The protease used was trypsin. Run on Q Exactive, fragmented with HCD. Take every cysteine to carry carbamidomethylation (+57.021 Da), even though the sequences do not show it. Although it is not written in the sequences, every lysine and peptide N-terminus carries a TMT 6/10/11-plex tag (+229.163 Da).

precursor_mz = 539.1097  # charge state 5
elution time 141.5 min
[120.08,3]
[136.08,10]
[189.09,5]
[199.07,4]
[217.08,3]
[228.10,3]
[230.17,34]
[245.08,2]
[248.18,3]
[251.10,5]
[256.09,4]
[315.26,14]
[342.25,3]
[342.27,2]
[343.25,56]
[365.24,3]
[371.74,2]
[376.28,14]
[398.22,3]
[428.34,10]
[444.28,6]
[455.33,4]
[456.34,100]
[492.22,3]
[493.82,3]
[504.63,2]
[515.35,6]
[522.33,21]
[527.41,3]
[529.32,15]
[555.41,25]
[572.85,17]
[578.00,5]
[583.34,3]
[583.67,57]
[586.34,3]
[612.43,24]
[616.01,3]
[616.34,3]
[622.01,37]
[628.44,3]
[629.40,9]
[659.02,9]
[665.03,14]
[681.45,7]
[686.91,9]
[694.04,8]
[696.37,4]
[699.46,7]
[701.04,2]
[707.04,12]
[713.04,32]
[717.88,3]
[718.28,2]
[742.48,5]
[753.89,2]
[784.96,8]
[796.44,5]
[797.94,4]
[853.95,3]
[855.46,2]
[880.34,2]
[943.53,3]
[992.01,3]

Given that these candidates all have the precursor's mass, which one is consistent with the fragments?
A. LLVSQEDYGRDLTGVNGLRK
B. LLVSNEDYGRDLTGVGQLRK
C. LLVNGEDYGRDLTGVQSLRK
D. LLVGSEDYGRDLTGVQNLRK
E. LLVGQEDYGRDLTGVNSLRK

Option D, LLVGSEDYGRDLTGVQNLRK. Number of matched b and y ions: 5 for A, 6 for B, 5 for C, 20 for D and 7 for E.

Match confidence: 0.99
Matched peaks: 376.28 y1+, 444.28 y5++, 493.82 y6++, 522.33 y7++, 572.85 y8++, 629.40 y9++, 686.91 y10++, 529.32 y12+++, 583.67 y13+++, 622.01 y14+++, 665.03 y15+++, 694.04 y16+++, 713.04 y17+++, 343.25 b1+, 456.34 b2+, 555.41 b3+, 612.43 b4+, 699.46 b5+, 943.53 b7+, 717.88 b11++, 515.35 y2-NH3+, 628.44 y3-NH3+, 742.48 y4-NH3+, 371.74 y4-NH3++, 784.96 y12-NH3++, 681.45 b5-H2O+, 315.26 a1+, 428.34 a2+, 527.41 a3+, 189.09 int SE-CO, 199.07 int SE-H2O, 217.08 int SE, 245.08 int ED, 492.22 int DYGR, 136.08 imm. Y, 230.17 whole tag